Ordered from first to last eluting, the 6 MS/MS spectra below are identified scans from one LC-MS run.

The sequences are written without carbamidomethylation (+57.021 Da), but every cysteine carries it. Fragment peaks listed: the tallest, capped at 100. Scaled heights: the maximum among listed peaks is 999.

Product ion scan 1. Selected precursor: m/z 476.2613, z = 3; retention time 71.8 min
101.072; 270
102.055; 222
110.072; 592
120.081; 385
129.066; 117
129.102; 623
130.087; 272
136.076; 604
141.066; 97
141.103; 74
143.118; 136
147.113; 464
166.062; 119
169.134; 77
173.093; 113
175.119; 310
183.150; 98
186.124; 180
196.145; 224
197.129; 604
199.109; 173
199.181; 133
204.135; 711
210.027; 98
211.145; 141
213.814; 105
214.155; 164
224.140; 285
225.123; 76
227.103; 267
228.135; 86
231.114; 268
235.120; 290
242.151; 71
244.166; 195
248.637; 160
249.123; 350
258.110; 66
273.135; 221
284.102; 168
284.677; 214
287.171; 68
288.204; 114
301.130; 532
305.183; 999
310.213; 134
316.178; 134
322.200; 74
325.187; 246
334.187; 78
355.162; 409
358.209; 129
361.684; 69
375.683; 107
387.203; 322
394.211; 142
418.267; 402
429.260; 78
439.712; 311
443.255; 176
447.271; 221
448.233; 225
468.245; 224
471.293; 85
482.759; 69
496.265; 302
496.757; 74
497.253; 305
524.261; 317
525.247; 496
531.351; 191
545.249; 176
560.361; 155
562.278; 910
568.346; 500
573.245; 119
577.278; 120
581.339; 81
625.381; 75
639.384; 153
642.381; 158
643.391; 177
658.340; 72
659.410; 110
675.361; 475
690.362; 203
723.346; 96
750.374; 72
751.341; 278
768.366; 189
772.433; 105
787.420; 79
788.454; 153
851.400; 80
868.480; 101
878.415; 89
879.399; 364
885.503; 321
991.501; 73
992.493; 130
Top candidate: QLYHPEQLITGK (99%)
Error: +0.3 ppm
Interpreted peaks:
y1 147.113
y2 204.135
y3 305.183
y4 418.267
y5 531.351
y6 659.410
y7 788.454
y8 885.503
y8²⁺ 443.255
b2 242.151
b6 768.366
y1-H2O 129.102
y1-NH3 130.087
y2-H2O 186.124
y3-H2O 287.171
y6-NH3 642.381
y8-NH3 868.480
b2-H2O 224.140
b2-NH3 225.123
b3-H2O 387.203
b4-H2O 524.261
b4-NH3 525.247
b6-NH3 751.341
b6-H2O²⁺ 375.683
b7-H2O 878.415
b7-NH3 879.399
b7-H2O²⁺ 439.712
b8-H2O 991.501
b8-NH3 992.493
a1 101.072
a2 214.155
internal PEQ 355.162
internal PEQL 468.245
imm E 102.055
imm H 110.072
imm Y 136.076

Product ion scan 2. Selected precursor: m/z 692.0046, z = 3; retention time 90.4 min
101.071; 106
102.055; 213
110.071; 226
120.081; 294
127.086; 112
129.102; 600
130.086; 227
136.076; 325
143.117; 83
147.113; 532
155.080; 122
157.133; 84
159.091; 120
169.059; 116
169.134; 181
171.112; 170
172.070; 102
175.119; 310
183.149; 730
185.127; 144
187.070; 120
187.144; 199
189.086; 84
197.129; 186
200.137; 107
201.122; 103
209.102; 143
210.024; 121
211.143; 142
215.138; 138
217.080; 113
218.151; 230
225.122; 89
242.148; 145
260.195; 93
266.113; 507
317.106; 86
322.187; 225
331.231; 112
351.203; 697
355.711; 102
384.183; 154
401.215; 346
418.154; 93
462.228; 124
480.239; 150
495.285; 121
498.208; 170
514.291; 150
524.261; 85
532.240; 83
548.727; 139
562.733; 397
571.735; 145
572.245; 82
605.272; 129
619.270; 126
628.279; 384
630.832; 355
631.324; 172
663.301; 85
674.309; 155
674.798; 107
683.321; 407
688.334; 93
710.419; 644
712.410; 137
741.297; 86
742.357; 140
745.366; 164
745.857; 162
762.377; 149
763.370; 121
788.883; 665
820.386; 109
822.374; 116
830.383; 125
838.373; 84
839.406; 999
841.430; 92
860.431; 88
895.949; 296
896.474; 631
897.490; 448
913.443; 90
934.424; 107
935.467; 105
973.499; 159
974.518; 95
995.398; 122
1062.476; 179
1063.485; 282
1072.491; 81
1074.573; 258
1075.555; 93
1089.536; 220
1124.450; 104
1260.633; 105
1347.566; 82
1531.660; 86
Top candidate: EGPLTSNDWTLDREEIAK (99%)
Error: -4.6 ppm
Interpreted peaks:
y1 147.113
y2 218.151
y3 331.231
y7 860.431
y9 1074.573
y10²⁺ 630.832
y11²⁺ 688.334
y12²⁺ 745.366
y13²⁺ 788.883
y14²⁺ 839.406
y15²⁺ 895.949
b2 187.070
y1-H2O 129.102
y1-NH3 130.086
y2-NH3 201.122
y16-H2O²⁺ 935.467
b2-H2O 169.059
b3-H2O 266.113
b5-H2O 480.239
a1 102.055
internal SND 317.106
internal WTL 401.215
internal TSND 418.154
imm W 159.091

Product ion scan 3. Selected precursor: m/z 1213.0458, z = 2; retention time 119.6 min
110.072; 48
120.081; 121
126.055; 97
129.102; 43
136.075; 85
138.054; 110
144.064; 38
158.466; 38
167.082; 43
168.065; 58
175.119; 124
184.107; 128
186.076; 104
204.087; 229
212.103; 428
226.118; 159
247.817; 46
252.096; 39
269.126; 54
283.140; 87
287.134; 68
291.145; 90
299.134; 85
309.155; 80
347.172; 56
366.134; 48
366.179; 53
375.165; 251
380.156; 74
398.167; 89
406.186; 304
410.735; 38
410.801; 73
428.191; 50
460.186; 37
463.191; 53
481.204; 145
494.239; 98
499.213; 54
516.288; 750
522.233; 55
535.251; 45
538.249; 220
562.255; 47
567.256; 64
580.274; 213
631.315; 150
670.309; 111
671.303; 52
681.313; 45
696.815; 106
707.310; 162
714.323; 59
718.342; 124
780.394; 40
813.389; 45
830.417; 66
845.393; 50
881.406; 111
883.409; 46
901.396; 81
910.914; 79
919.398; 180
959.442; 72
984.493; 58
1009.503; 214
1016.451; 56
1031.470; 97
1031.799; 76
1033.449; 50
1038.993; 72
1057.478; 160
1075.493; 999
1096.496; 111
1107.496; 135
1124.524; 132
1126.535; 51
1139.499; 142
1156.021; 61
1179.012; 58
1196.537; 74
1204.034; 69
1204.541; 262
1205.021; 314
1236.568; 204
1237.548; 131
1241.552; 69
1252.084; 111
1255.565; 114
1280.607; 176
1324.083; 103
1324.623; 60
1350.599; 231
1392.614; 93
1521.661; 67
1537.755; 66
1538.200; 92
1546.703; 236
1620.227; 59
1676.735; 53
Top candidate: NPPGFAFVEFEDPRDVSDACR (90%)
Error: -1.4 ppm
Interpreted peaks:
y1 175.119
y3 406.186
y6 707.310
y9 1075.493
y19²⁺ 1107.496
y20²⁺ 1156.021
b2 212.103
b3 309.155
b4 366.179
b8 830.417
b12 1350.599
y9-H2O 1057.478
y14-H2O 1676.735
b3-H2O 291.145
b6-NH3 567.256
b7-NH3 714.323
b8-NH3 813.389
a2 184.107
p-H2O²⁺ 1204.034
p-NH3²⁺ 1204.541
internal PRDVSD 670.309
imm F 120.081

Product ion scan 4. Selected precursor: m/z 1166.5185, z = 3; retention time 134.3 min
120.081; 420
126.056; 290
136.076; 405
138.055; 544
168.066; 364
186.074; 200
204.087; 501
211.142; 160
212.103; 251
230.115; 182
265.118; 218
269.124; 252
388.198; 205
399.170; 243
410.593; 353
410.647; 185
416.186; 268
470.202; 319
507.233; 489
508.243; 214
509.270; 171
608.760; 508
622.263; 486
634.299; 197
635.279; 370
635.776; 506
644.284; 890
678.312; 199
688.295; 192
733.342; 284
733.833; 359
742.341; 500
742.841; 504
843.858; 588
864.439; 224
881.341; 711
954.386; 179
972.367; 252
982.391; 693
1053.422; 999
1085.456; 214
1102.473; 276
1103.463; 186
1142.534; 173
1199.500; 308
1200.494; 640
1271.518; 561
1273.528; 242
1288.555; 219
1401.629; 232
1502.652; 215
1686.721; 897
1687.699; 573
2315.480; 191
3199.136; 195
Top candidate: QTFSGHESDINAITYFPNGFAFATGSDDATCR (90%)
Error: +2.0 ppm
Interpreted peaks:
y4 507.233
y5 622.263
y8 881.341
y9 982.391
y10 1053.422
y11 1200.494
y12 1271.518
y16 1686.721
y16²⁺ 843.858
b2 230.115
b10 1102.473
b11²⁺ 608.760
b12²⁺ 644.284
b2-H2O 212.103
b9-NH3 972.367
b10-NH3 1085.456
b11-NH3 1199.500
b12-H2O²⁺ 635.279
b12-NH3²⁺ 635.776
b14-H2O²⁺ 742.341
b14-NH3²⁺ 742.841
internal TY 265.118
internal PNG 269.124
internal PNGFAF 634.299
imm F 120.081
imm Y 136.076

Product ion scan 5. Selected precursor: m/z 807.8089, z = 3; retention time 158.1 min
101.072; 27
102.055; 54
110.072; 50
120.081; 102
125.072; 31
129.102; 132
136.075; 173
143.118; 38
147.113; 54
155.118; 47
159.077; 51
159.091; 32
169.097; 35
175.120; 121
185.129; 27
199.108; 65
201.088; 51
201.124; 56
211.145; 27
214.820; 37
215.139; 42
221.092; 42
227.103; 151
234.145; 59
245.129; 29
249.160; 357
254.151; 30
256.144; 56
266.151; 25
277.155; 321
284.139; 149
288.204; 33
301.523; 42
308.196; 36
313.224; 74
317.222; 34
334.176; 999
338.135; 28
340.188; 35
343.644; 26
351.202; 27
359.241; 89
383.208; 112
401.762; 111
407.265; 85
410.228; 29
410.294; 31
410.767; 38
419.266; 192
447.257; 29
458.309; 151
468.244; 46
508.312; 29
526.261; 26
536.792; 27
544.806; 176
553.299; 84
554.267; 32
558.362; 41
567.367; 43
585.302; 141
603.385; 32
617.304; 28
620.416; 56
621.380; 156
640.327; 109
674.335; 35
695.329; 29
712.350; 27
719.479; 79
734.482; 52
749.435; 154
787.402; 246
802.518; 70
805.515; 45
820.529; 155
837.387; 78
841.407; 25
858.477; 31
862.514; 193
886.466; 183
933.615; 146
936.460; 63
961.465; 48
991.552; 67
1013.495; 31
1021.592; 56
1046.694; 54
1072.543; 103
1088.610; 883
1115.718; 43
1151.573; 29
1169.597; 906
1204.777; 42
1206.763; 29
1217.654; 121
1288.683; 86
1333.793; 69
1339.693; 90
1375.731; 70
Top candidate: KLAPPLVTLLSAEPEIQYVALR (99%)
Error: +0.2 ppm
Interpreted peaks:
y1 175.120
y2 288.204
y3 359.241
y4 458.309
y5 621.380
y6 749.435
y7 862.514
y8 991.552
y9 1088.610
y9²⁺ 544.806
y10 1217.654
y11 1288.683
y12 1375.731
b3 313.224
b6 620.416
b7 719.479
b8 820.529
b8²⁺ 410.767
b9 933.615
b10 1046.694
b11²⁺ 567.367
b12 1204.777
b13 1333.793
b6-NH3 603.385
b8-H2O 802.518
b8-H2O²⁺ 401.762
b11-H2O 1115.718
b11-H2O²⁺ 558.362
internal APP 266.151
internal PPL 308.196
internal PEI 340.188
internal PPLV 407.265
internal PEIQ 468.244
internal PPLVT 508.312
imm Q 101.072
imm E 102.055
imm Y 136.075
Likely also present: LYGLPWVFSGYVSK, 2+, precursor 808.43. Ions: y1 147.113, y2 234.145, b2 277.155, b3 334.176, y5 553.299, y6 640.327, y7 787.402, y8 886.466, y9 1072.543, y10 1169.597

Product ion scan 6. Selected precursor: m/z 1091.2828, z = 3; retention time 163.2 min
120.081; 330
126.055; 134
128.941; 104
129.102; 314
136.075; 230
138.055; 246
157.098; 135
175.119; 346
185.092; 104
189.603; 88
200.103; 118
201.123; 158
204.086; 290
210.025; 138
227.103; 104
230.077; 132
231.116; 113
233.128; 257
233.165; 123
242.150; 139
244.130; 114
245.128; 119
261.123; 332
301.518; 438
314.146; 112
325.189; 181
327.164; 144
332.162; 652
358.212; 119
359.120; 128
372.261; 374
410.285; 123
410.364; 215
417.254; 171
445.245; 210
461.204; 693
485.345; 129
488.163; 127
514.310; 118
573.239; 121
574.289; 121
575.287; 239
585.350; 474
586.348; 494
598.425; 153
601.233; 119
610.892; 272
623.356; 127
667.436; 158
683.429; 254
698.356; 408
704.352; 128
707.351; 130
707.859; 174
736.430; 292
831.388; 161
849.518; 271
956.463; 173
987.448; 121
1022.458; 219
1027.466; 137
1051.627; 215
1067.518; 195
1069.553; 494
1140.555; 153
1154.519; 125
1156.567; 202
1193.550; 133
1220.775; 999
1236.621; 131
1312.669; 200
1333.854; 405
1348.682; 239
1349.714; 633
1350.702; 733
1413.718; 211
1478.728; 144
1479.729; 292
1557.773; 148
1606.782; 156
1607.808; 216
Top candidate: NDEELNKLLSGVTIAQGGVLPNIQAVLLPKK (90%)
Error: -8.7 ppm
Interpreted peaks:
y3 372.261
y4 485.345
y5 598.425
y11 1220.775
y11²⁺ 610.892
y12 1333.854
y12²⁺ 667.436
b2 230.077
b3 359.120
b4 488.163
b8 956.463
b9 1069.553
b10 1156.567
b12 1312.669
b13 1413.718
y1-H2O 129.102
b13-H2O²⁺ 698.356
internal SGV 244.130
internal AQGG 314.146
internal LPN 325.189

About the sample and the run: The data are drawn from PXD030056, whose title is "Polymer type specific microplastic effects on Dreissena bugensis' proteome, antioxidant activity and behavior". Origin (species): Dreissena rostriformis bugensis. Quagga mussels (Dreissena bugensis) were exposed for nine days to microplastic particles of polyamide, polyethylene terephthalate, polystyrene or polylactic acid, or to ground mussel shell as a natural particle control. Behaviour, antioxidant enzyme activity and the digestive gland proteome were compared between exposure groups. Digestive gland lysed in urea/thiourea/CHAPS buffer, sonicated, reduced, alkylated and trypsin-digested in solution; nano-LC on PepMap C18 (50 cm) with 170 min gradient; Q Exactive HF-X data-dependent acquisition, top 15. Sample details: material: digestive gland. The sample was digested using trypsin. The instrument was Q Exactive HF-X.